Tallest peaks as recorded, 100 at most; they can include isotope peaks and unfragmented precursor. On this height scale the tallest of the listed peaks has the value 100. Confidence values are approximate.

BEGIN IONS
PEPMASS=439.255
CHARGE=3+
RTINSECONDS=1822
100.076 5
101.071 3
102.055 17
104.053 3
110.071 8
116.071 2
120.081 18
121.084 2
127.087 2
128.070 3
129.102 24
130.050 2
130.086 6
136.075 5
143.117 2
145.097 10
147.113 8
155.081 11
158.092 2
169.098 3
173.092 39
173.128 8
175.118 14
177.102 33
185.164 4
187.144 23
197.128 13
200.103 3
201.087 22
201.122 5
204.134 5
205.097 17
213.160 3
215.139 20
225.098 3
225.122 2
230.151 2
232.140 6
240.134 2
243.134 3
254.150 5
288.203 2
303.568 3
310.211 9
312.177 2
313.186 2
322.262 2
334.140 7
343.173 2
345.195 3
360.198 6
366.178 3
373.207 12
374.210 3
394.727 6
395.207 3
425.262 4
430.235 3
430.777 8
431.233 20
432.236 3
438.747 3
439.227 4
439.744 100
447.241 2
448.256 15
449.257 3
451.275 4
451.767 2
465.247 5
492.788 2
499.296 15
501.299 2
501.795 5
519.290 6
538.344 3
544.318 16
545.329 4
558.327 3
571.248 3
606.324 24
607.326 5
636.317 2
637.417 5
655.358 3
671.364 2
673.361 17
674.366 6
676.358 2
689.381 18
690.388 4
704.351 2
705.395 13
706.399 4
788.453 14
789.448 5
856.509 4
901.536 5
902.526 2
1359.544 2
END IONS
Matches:
- AEITLVSTKPEK, 0.99
Modifications: none
Elemental formula: C58H102N14O20
Monoisotopic mass: 1314.7395 Da
Matched intensity: 25%
Protein: Coatomer subunit gamma-2 (COPG2, A2VE21)
Observed mass: 1314.743 Da
Peak annotations:
m/z 147.113: y1
m/z 373.207: y3
m/z 501.299: y4
m/z 689.381: y6
m/z 345.195: y6(2+)
m/z 788.453: y7
m/z 394.727: y7(2+)
m/z 901.536: y8
m/z 451.275: y8(2+)
m/z 501.795: y9(2+)
m/z 558.327: y10(2+)
m/z 201.087: b2
m/z 129.102: y1-H2O
m/z 130.086: y1-NH3
m/z 671.364: y6-H2O
m/z 492.788: y9-H2O(2+)
m/z 173.092: a2
m/z 102.055: immonium E
m/z 374.210: y3 isotope
m/z 690.388: y6 isotope
Further peaks fit a co-eluting peptide: GFEIAQGR [z=2] - y1 175.118, b2 205.097, y2 232.140, b3 334.140, y3 360.198, y4 431.233, y5 544.318, y6 673.361

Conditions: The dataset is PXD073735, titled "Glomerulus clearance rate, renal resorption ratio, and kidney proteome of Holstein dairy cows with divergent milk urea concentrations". Source organism: Bos taurus. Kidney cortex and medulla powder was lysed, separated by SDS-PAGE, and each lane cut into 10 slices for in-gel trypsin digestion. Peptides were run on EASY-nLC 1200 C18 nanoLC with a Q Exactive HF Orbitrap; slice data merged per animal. The digestion used trypsin. Instrument | Q Exactive HF.